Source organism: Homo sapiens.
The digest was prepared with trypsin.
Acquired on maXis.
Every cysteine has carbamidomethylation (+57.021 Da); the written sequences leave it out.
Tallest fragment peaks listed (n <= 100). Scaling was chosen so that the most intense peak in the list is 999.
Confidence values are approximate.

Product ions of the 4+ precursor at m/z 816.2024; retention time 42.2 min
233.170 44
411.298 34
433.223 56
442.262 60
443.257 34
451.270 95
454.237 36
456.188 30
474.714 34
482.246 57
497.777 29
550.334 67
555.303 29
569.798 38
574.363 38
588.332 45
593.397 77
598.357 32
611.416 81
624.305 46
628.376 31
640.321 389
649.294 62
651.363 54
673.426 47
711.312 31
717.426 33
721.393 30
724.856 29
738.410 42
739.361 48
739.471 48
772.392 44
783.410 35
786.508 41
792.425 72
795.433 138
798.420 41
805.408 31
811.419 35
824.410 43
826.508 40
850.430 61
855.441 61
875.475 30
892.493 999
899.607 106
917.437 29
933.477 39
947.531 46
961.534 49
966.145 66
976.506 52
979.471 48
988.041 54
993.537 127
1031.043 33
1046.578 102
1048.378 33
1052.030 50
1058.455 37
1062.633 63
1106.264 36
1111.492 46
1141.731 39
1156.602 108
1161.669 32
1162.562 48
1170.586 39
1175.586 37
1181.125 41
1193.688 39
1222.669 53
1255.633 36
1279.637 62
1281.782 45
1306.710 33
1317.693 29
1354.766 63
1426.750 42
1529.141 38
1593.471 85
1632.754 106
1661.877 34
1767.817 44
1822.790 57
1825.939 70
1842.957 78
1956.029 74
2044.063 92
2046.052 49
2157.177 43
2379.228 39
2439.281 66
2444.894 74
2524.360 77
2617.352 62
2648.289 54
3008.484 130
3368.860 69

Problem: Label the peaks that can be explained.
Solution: 451.27 [y(3) +LYR], 550.33 [y(4) +V], 738.41 [y(6) +ST], 795.43 [y(7) +G], 892.49 [y(8) +P], 993.54 [y(9) +T], 1156.60 [y(10) +Y], 1842.96 [y(16)], 1956.03 [y(17) +I], 2379.23 [y(20) +YLF], 411.30 [b(4)], 611.42 [b(6) +SL], 739.47 [b(7) +Q], 826.51 [b(8) +S], 1046.58 [b(10) +GY], 2524.36 [b(23)], 721.39 [y(6)-NH3], 875.48 [y(8)-NH3], 976.51 [y(9)-NH3], 569.80 [y(10)-H2O++], 798.42 [y(14)-H2O++], 1825.94 [y(16)-NH3], 1181.13 [y(20)-H2O++], 1317.69 [y(23)-NH3++], 593.40 [b(6)-H2O], 988.04 [b(18)-H2O++]

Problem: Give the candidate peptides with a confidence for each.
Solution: VVLVSLQSGYLFIQTDKTIYTPGSTVLYR
Estimated confidence: 99%

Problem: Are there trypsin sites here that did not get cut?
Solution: After K17; 1 in total.

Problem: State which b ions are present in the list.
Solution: b4, b6, b7, b8, b10 and b23.

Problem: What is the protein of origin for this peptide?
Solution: Complement C3 (C3, P01024), residues 120 to 148.